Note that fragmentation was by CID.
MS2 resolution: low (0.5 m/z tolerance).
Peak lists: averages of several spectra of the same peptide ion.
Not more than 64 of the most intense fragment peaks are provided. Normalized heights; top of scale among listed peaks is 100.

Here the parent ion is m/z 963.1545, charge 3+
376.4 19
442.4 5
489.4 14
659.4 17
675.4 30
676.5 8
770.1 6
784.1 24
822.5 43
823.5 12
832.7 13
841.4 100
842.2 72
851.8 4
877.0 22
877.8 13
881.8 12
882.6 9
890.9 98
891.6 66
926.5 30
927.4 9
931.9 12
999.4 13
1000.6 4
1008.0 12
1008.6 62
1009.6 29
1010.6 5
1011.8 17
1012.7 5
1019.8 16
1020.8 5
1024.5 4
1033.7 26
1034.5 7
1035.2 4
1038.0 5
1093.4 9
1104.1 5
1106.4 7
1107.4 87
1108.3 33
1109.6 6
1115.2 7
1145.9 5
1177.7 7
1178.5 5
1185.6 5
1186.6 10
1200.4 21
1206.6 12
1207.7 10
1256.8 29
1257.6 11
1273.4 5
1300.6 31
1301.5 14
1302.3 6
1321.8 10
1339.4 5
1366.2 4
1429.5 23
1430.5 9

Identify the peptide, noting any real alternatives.
[+229.1629]-IVGC[+57.0215]PGGEGEDEHDVVWFWLK[+229.1629], probability 0.99

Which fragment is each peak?
841.4 b14(2+)
890.9 b15(2+)
1107.4 y6 or b18(2+)
1008.6 y5
822.5 y4
1300.6 b11
675.4 y3
1256.8 b20(2+)
1033.7 b17(2+)
784.1 b13(2+)
1429.5 b12
1200.4 b19(2+)
376.4 y1
659.4 b4
1301.5 b11 13C
489.4 y2
999.4 b8
1206.6 y7
823.5 y4 13C
1321.8 y8
1207.7 y7 13C
1430.5 b12 13C
676.5 y3 13C
1115.2 y17(2+)
1273.4 y20(2+)
1185.6 b10
1038.0 y15(2+)
442.4 b2
1024.5 b17-18(2+)
851.8 y11(2+)
1000.6 b8 13C